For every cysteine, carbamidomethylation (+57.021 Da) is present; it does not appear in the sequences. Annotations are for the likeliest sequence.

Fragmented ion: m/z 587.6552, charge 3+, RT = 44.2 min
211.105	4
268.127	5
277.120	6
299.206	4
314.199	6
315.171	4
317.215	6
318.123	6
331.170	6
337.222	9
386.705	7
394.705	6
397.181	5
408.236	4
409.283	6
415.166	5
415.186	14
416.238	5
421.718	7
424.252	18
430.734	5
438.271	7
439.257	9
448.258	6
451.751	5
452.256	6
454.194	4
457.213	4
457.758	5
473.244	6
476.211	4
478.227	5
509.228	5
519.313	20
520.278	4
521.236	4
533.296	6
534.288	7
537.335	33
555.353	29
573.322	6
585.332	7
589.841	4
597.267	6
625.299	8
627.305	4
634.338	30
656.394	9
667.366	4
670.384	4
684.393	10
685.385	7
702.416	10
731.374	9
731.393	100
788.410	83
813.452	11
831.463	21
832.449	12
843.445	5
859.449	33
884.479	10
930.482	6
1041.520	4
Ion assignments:
317.215  y3+ +VAK
533.296  y5+ +SE
634.338  y6+ +T
731.393  y7+ +P
788.410  y8+ +G
394.705  y8++
859.449  y9+ +A
930.482  y10+ +A
555.353  b5+
702.416  b6+ +F
831.463  b7+ +E
299.206  y3-H2O+
421.718  y9-NH3++
1041.520  y11-H2O+
337.222  b3-H2O+
438.271  b4-H2O+
439.257  b4-NH3+
537.335  b5-H2O+
685.385  b6-NH3+
813.452  b7-H2O+
884.479  b8-H2O+
Ranking:
* QLLTVFEAAGPTSEVAK (99%)
PTMs: none; Chemical formula: C79H129N19O26; Theoretical neutral mass: 1759.9356 Da; Precursor mass error: +4.6 ppm; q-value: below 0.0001; Protein: Thioredoxin (CCNA_00109, A0A0H3C5Z7); Residues: 271-287; Organism: Caulobacter vibrioides; Measured neutral mass: 1759.944 Da

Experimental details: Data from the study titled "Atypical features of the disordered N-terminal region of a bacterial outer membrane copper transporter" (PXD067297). Sample: Caulobacter vibrioides NA1000. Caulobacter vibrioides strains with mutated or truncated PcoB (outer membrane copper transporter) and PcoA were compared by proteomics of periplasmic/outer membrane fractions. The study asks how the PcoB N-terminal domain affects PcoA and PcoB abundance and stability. Protease used: trypsin. Data were collected on timsTOF Pro.